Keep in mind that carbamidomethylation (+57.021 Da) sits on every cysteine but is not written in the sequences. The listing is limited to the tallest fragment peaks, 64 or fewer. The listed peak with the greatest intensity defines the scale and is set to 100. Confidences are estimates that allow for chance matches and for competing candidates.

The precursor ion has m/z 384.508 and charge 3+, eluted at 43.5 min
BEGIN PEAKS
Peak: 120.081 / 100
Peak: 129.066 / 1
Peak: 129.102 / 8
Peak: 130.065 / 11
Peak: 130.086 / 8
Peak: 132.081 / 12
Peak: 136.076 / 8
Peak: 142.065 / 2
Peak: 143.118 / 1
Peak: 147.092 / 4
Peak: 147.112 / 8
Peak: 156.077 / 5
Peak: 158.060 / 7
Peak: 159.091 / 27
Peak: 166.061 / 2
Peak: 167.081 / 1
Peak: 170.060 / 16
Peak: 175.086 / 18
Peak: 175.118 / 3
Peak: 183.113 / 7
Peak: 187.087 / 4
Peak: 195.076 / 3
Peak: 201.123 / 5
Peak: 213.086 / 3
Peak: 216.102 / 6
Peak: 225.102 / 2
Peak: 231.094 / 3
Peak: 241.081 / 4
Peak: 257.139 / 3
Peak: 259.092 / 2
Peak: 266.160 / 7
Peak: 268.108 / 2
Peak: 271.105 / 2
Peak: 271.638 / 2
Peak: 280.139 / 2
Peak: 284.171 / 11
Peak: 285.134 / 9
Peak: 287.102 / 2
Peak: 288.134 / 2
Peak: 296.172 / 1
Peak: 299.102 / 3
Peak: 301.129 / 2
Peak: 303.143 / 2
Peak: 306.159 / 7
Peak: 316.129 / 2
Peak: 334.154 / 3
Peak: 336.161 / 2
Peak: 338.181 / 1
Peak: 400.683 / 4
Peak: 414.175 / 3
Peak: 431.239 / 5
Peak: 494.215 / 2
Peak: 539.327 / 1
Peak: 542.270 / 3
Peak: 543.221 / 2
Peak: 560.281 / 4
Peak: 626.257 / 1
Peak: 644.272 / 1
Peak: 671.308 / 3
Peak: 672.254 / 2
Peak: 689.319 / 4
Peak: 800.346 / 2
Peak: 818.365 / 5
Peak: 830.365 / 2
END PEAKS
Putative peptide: FWEEEFHK
Probability: 0.99
Molecular formula: C56H70N12O15; Monoisotopic mass: 1150.5084 Da; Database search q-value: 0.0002; Observed mass: 1150.502 Da
Fragment annotation: imm. F (120.081), y1-H2O (129.102), y1-NH3 (130.086), y1 (147.112), imm. W (159.091), internal EE-H2O (241.081), internal FH-CO (257.139), internal EE (259.092), y2-H2O (266.160), y4-H2O²⁺ (271.638), y2 (284.171), internal FH (285.134), internal WE-CO (288.134), a2 (306.159), internal WE (316.129), b2 (334.154), y5-H2O²⁺ (336.161), y6-H2O²⁺ (400.683), internal EFH (414.175), y3 (431.239), y7-NH3²⁺ (494.215), y4-H2O (542.270), internal EEFH (543.221), y4 (560.281), y5-H2O (671.308), y5 (689.319), y6 (818.365)

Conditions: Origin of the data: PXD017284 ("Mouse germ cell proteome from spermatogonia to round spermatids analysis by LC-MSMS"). The biological source of the sample is Mus musculus. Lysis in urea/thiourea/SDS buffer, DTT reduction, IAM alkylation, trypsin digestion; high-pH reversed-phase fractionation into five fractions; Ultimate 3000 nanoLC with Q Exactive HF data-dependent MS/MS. Sample conditions: material: male germ cells; time: round spermatids; fraction: fraction 1. Proteins were proteolysed with trypsin. Setup: Q Exactive HF, HCD.